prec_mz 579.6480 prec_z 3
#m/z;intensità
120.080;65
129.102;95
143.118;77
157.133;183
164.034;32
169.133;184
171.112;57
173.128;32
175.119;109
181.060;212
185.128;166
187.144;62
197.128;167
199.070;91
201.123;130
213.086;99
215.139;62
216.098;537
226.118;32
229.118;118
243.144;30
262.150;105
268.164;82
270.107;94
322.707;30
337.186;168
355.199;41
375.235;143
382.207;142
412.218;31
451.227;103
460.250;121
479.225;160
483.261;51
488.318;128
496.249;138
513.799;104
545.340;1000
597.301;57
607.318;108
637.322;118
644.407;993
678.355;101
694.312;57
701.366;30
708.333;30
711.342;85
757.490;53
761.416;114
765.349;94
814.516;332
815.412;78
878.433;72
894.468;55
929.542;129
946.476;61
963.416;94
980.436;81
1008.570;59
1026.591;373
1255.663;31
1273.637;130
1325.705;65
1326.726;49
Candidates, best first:
* SQPVANNPN(deam)GIVGLLSR: near certain, 99%
PTMs: deamidation on N9
Calculated mass: 1735.9217 Da
Error: +0.3 ppm
Matched intensity: 70%
Organism: Nezara viridula
Observed mass: 1735.922 Da
What each peak is: y5 545.340, y6 644.407, b2 216.098, y10 1026.591, y8 814.516, int PV-CO 169.133, int PV 197.128, y3 375.235, int PVAN 382.207, int PVANN 496.249, int LS 201.123, y9 929.542, y4 488.318, y15++ 761.416, y1 175.119, y2 262.150, y10++ 513.799, int PN(deam) 213.086, int PN(deam)G 270.107, b10-NH3 963.416, b2-NH3 199.070, b7 711.342, int PVA 268.164, b10 980.436, int VA-CO 143.118, y13 1325.705, y10-H2O 1008.570, b7-NH3 694.312, int VA 171.112, b6 597.301, y7 757.490, b5 483.261, int QP 226.118, int LS-CO 173.128, b4 412.218, y6++ 322.707

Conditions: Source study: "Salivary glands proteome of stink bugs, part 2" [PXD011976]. The sample under study is from Nezara viridula. Conditions of this sample: material: salivary glands; sex and stage: mature female; extract: soluble protein extract, trypsin digest. Protease used: trypsin. Acquisition was done on Q Exactive Plus.